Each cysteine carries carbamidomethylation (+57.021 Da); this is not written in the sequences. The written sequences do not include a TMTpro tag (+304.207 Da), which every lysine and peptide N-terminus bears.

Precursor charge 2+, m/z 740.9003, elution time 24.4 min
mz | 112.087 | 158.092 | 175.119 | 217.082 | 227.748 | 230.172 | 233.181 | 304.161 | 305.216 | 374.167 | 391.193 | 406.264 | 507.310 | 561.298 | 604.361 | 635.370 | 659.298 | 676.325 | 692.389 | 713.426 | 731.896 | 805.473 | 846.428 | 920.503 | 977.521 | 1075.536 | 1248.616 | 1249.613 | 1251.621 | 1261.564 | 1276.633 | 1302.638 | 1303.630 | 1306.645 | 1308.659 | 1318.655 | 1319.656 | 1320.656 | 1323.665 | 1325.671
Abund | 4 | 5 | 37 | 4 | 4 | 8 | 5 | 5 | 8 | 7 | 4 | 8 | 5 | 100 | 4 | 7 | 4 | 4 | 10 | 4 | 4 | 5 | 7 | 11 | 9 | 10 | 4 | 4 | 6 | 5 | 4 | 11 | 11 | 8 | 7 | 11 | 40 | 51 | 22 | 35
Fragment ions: 175.12 = y1 +R; 304.16 = y2 +E; 391.19 = y3 +S; 561.30 = y5 +GL; 676.33 = y6 +D; 846.43 = y8 +GL; 1075.54 = y10 +TQ; 406.26 = b1 +T; 507.31 = b2 +T; 635.37 = b3 +Q; 692.39 = b4 +G; 805.47 = b5 +L; 920.50 = b6 +D; 977.52 = b7 +G; 158.09 = y1-NH3; 374.17 = y3-NH3; 659.30 = y6-NH3; 731.90 = parent-H2O²⁺; 217.08 = int(SE); 112.09 = imm(R-NH3); 305.22 = whole tag
Best hit: TTQGLDGLSER
Reliability: confident
Modified residues: only the fixed ones
Elemental formula: C55[13C]7H106N16[15N]2O23
Precursor mass error: +0.5 ppm
Matched intensity: 52%
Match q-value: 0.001
Observed mass: 1479.786 Da
Peptide ends: one end was not made by the enzyme
Order taken from the database: none

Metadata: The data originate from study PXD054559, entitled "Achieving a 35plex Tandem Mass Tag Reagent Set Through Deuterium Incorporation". The origin of the sample is Homo sapiens. Recorded for this sample: material: cells. Protease: trypsin. Tandem mass spectra were obtained by HCD.